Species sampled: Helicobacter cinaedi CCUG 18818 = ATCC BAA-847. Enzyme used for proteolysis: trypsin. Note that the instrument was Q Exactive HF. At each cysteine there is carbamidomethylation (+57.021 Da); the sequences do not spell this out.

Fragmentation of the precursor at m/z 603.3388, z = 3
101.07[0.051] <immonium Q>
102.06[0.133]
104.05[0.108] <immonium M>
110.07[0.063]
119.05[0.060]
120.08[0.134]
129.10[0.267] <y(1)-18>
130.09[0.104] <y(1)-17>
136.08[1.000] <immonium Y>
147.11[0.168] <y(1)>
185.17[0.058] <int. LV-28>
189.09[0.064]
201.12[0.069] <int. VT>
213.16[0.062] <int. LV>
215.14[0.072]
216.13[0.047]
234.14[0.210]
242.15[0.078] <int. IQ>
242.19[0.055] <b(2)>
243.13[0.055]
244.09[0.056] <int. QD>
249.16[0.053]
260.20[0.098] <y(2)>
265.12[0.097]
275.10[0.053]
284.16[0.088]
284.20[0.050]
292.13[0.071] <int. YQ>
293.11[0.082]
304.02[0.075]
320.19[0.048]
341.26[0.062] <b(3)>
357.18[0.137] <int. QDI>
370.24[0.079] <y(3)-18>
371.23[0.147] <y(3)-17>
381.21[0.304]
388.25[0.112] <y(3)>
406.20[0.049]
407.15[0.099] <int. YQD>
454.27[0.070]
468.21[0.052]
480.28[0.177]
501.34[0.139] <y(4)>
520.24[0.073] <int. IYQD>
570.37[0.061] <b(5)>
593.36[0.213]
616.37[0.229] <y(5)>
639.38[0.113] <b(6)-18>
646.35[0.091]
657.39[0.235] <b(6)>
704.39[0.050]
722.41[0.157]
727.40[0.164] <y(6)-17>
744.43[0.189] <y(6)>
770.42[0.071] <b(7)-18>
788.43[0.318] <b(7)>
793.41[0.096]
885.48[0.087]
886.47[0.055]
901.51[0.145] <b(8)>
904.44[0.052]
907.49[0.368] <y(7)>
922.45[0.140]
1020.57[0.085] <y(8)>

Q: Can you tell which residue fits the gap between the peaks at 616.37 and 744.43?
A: They sit 128.06 apart, and that matches glutamine (Q) (residue mass 128.06).

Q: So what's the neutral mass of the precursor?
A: Applying (m/z − 1.00728) × 3 yields 1806.995 Da.

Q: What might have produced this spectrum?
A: KLVTQSMIYQDIQLK
Estimated confidence: confident
Probably co-isolated: KLTYGTEEYEIVFSK [z=3] - y(2) at 234.14 | y(3) at 381.21 | y(4) at 480.28 | y(5) at 593.36 | y(6) at 722.41 | b(7) at 793.41 | b(8) at 922.45